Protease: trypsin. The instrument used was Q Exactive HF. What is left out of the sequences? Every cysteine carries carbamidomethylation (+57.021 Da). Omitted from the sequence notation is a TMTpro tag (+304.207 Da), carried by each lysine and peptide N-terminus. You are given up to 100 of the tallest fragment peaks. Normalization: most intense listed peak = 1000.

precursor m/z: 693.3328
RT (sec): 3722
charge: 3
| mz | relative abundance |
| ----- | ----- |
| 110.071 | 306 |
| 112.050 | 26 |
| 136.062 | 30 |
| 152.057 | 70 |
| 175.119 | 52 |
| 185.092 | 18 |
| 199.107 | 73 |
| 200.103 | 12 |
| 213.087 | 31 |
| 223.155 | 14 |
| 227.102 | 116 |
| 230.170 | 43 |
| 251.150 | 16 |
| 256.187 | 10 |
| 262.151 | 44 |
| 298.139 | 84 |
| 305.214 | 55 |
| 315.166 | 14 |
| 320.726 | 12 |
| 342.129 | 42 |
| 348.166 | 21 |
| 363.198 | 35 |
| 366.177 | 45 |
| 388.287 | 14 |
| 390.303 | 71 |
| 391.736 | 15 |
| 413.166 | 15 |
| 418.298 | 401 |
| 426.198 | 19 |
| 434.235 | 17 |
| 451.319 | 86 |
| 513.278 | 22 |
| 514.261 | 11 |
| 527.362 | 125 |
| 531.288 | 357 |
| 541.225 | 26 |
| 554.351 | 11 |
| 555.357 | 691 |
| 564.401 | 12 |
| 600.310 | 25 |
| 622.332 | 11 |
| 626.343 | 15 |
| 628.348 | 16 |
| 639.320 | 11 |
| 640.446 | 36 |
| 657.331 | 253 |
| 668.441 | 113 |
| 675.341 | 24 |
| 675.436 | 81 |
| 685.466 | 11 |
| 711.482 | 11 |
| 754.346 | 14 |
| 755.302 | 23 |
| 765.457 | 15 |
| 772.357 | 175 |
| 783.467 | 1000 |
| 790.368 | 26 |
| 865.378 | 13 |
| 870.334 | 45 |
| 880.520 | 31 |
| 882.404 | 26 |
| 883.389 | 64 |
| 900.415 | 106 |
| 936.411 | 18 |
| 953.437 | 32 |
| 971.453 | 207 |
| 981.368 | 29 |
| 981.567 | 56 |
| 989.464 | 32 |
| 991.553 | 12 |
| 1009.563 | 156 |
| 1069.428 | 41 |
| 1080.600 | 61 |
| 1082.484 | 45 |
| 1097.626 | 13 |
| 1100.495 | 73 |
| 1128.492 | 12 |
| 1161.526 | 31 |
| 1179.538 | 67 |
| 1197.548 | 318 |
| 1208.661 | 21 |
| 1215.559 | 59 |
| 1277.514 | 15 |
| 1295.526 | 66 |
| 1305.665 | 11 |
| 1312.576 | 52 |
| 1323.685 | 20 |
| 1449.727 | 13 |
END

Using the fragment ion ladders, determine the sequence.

With a charge of 3+, the precursor at m/z 693.3328 amounts to 2076.977 Da as a neutral molecule.

y series | from C-terminus | start H2O + H+ (19.018):
y1 175.119: +156.101 = R
y2 262.151: +87.032 = S
y3 363.198: +101.047 = T
y4 434.235: +71.037 = A
y5 531.288: +97.053 = P
y? 755.302: +224.014 = residues left unassigned
y? 870.334: +115.032 = D
y? 1069.428: +199.094 = a gap that fits A + Q (order open)
y? 1295.526: +226.098 = a gap that fits E + P (order open)
Delta mass, final y ion to intact peptide (MH+): 782.46 = residues left unassigned

b series read N-terminus first; origin at a proton (1.007):
b1 418.298: +417.291 = L/I with the terminal +304.21
b2 555.357: +137.059 = H
b3 668.441: +113.084 = L/I
b4 783.467: +115.026 = D
b5 880.520: +97.053 = P
b6 1009.563: +129.043 = E
b7 1080.600: +71.037 = A
b8 1208.661: +128.061 = Q
b9 1323.685: +115.024 = D

What the steps support is LHLDPEAQD(224.014 Da)PATSR; they leave the rest open. L is written for L/I.

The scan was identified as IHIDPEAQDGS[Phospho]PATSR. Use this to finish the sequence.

224.014 = GS[Phospho] (calculated 224.020)
Whole peptide: calculated 2076.980 Da, measured 2076.977.

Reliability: 99%
Fragment assignments: 175.12 [y1]; 262.15 [y2]; 363.20 [y3]; 434.24 [y4]; 531.29 [y5]; 755.30 [y7]; 870.33 [y8]; 1069.43 [y10]; 1295.53 [y12]; 418.30 [b1]; 555.36 [b2]; 668.44 [b3]; 783.47 [b4]; 880.52 [b5]; 1009.56 [b6]; 1080.60 [b7]; 1208.66 [b8]; 1323.69 [b9]; 513.28 [y5-H2O]; 514.26 [y5-NH3]; 600.31 [y6-H3PO4]; 657.33 [y7-H3PO4]; 772.36 [y8-H3PO4]; 900.42 [y9-H3PO4]; 981.37 [y9-NH3]; 971.45 [y10-H3PO4]; 1100.50 [y11-H3PO4]; 1197.55 [y12-H3PO4]; 1277.51 [y12-H2O]; 1312.58 [y13-H3PO4]; 765.46 [b4-H2O]; 991.55 [b6-H2O]; 1305.67 [b9-H2O]; 1449.73 [b11-H3PO4]; 390.30 [a1]; 527.36 [a2]; 640.45 [a3]; 981.57 [a6]; 185.09 [internal DP-CO]; 199.11 [internal PE-CO]; 200.10 [internal AQ]; 213.09 [internal DP]; 223.16 [internal HI-CO]; 227.10 [internal PE]; 251.15 [internal HI]; 298.14 [internal PEA]; 342.13 [internal DPE]; 366.18 [internal HID]; 413.17 [internal DPEA]; 426.20 [internal PEAQ]; 541.23 [internal PEAQD]; 110.07 [imm(H)]; 305.21 [intact tag]